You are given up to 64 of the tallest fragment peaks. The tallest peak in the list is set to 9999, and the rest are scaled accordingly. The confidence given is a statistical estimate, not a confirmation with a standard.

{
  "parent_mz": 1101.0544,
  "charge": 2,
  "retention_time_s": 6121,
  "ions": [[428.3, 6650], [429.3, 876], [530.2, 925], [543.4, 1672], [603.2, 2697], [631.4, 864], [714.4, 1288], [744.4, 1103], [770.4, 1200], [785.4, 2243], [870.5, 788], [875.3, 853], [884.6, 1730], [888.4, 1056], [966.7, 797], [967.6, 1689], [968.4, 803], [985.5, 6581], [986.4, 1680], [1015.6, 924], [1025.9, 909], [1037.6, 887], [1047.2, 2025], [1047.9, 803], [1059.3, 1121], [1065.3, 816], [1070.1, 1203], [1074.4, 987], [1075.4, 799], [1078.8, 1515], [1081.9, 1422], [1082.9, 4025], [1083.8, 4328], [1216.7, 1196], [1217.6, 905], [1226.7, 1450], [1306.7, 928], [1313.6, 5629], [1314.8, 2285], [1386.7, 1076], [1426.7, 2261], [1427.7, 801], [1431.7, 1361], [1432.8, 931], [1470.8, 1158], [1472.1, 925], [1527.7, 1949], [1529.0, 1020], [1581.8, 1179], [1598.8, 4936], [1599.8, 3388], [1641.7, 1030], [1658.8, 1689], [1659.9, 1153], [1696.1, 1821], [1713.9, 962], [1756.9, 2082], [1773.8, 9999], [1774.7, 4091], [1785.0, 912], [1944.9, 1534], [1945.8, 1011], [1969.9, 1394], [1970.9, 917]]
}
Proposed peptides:
1. (cam)-KAC(cam)ADATLSQITNNIDPVGR	tentative
2. K(cam)AC(cam)ADATLSQITNNIDPVGR	doubtful
The peaks do not settle the modification site.
Fragment matches for the first candidate:
m/z 1773.8: b16+
m/z 428.3: y4+
m/z 985.5: y9+
m/z 1313.6: y12+
m/z 1598.8: y15+
m/z 1774.7: b16+ M+1
m/z 1599.8: y15+ M+1
m/z 603.2: b5+
m/z 1314.8: y12+ M+1
m/z 1426.7: y13+
m/z 1756.9: b16-NH3+
m/z 1527.7: y14+ or b14-H2O+
m/z 1658.8: b15+
m/z 986.4: y9+ M+1
m/z 1944.9: y18+
m/z 1226.7: y11+
m/z 1969.9: b18+
m/z 1431.7: b13+
m/z 714.4: y13++
m/z 770.4: y7+
m/z 1216.7: b11+
m/z 1581.8: y15-NH3+
m/z 1659.9: b15+ M+1
m/z 888.4: b8+
m/z 1641.7: b15-NH3+
m/z 1945.8: y18+ M+1
m/z 1713.9: y16+
m/z 1432.8: b13+ M+1
m/z 1970.9: b18+ M+1
m/z 1785.0: y17+
m/z 1217.6: b11+ M+1
m/z 429.3: y4+ M+1
m/z 1427.7: y13+ M+1
m/z 870.5: b8-H2O+

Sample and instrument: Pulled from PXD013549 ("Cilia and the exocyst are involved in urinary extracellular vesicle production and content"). organism=Canis lupus familiaris. Conditions of this sample: strain: MDCK; material: extracellular vesicles from conditioned medium; medium: MEM with 5% exosome-depleted FBS; extract: ultracentrifugation pellet, tryptic digest. Digestion was done with trypsin. Acquisition was done on LTQ Orbitrap Elite. Fragment m/z values are accurate only to about 0.5.